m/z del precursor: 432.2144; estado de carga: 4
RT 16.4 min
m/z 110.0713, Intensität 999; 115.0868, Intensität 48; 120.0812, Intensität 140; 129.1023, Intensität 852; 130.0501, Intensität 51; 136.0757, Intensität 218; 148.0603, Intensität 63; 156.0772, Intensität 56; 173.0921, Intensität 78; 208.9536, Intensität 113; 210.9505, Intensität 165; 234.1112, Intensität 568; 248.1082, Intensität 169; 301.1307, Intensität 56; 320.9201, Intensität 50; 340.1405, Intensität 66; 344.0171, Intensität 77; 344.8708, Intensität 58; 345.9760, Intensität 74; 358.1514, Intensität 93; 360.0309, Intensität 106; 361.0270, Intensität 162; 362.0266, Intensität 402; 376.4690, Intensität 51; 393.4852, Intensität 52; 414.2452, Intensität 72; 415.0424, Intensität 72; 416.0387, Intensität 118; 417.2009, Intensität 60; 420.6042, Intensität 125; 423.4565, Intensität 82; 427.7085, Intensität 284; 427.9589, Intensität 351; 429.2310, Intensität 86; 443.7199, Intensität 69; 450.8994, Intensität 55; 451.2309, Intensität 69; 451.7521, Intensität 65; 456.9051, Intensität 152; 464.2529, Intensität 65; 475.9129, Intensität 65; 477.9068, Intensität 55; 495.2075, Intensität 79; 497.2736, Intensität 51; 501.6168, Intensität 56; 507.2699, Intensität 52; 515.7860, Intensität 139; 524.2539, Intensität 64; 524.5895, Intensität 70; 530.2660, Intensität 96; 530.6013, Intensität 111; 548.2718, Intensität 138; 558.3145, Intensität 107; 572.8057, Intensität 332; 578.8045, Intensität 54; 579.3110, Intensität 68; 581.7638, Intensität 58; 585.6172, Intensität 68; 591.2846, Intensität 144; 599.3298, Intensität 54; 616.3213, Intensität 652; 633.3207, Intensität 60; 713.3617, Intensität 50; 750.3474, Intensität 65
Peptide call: HYGHSNQLRQARAMG
Confidence in the match: almost certain
Not ruled out: none in contention
Modified residues: none
Elemental formula: C71H112N28O21S
Share of listed intensity explained: 45%
Cleavages seen: 8 of 14
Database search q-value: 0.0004
Explained peaks:
mz,ion
110.0713,imm H
136.0757,imm Y
248.1082,b4^2
301.1307,b2
340.1405,b3-18
358.1514,b3
427.7085,precursor-18^4
427.9589,precursor-17^4
451.7521,y8^2
456.9051,y12^3
475.9129,y13^3
495.2075,b4
507.2699,y9-17^2
515.7860,y9^2
530.2660,y14^3
530.6013,y14^3 isotope
572.8057,y10^2
616.3213,y11^2
633.3207,y6
713.3617,y13^2

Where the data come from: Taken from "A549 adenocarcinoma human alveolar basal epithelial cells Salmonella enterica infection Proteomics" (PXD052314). Organisms in this study: Escherichia coli and Homo sapiens. These are peptides measured without any protease digest. Fragmentation by HCD; spectra measured on Orbitrap Exploris 480.